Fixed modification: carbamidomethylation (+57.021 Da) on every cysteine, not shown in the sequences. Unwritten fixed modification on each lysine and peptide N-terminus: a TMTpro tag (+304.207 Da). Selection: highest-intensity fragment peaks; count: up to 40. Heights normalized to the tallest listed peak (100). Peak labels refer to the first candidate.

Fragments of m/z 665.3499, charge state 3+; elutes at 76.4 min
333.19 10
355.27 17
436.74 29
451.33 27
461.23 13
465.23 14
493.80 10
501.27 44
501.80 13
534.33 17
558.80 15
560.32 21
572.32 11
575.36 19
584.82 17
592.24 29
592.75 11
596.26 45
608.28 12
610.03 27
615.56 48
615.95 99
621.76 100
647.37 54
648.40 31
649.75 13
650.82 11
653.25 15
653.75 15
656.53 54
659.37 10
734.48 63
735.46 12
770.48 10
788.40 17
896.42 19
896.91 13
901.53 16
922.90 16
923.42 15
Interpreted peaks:
- b3, 534.33
- precursor-H2O+++, 659.37
- b16++, 896.42
Leading candidate: SAAQPIGGSLNSTTDSAL
Posterior probability: 60%
Alternative assignments: another sequence or form (confidence 40%)
Measured neutral mass: 1993.028 Da

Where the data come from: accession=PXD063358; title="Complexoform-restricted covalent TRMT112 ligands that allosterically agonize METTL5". Taxon: Homo sapiens. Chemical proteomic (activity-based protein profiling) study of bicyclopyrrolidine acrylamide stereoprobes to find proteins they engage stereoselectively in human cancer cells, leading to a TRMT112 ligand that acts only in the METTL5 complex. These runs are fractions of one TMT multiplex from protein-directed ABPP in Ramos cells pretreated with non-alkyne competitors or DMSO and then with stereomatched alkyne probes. The sample: strain: Ramos; material: cells; extract: streptavidin enrichment of probe-labelled proteins (protein-directed ABPP); method: TMT multiplex, MS3, Orbitrap; multiplexed conditions: DMSO or competitors FWG-1A, FWG-1B, FWG-2A, FWG-2B (50 µM, 3 h) followed by alkyne probes FWG-3A, FWG-3B, FWG-4A, FWG-4B (10 µM, 1 h); fraction: 05. The peptides result from digestion with trypsin. The data were collected using CID fragmentation. Fragment tolerance: 0.5 m/z.